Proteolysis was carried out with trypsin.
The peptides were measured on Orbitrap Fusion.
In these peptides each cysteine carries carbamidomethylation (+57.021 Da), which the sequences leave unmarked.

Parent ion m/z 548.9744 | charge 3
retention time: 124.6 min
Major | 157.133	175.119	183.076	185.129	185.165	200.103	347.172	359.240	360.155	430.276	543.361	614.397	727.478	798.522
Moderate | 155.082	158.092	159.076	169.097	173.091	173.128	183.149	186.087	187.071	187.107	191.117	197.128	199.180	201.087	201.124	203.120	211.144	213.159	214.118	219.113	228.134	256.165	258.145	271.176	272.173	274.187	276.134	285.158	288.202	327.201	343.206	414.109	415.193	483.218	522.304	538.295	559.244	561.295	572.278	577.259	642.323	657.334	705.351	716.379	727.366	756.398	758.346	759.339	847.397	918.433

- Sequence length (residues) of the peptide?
  Number of residues: 17.

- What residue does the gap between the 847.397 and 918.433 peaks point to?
  It works out to 71.036, which fits alanine (A) (residue mass 71.037).

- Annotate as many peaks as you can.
  175.119 = y1 +R; 288.202 = y2 +L; 359.240 = y3 +A; 430.276 = y4 +A; 543.361 = y5 +L; 614.397 = y6 +A; 727.478 = y7 +L; 798.522 = y8 +A; 200.103 = b2 +AQ; 347.172 = b3 +F; 847.397 = b9; 918.433 = b10 +A; 158.092 = y1-NH3; 271.176 = y2-NH3; 183.076 = b2-NH3; 758.346 = b8-H2O; 759.339 = b8-NH3; 155.082 = int. TA-H2O; 157.133 = int. AL-CO; 173.091 = int. TA; 185.129 = int. AL; 191.117 = int. FA-CO; 201.087 = int. AE; 219.113 = int. FA; 256.165 = int. AAL; 276.134 = int. QF; 327.201 = int. AALA

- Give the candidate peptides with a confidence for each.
  #1 AQFAGAETAALALAALR | 0.99

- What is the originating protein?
  YcjX family protein (SPO3142, Q5LNR1, Ruegeria pomeroyi), residues 362 to 378.

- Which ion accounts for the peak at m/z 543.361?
  m/z 543.361 corresponds to y5, i.e. the last 5 residues (LAALR), charge 1+.

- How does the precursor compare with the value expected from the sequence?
  Referenced to the computed m/z of 548.9738, the error is +1.1 ppm.

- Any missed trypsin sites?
  No missed sites.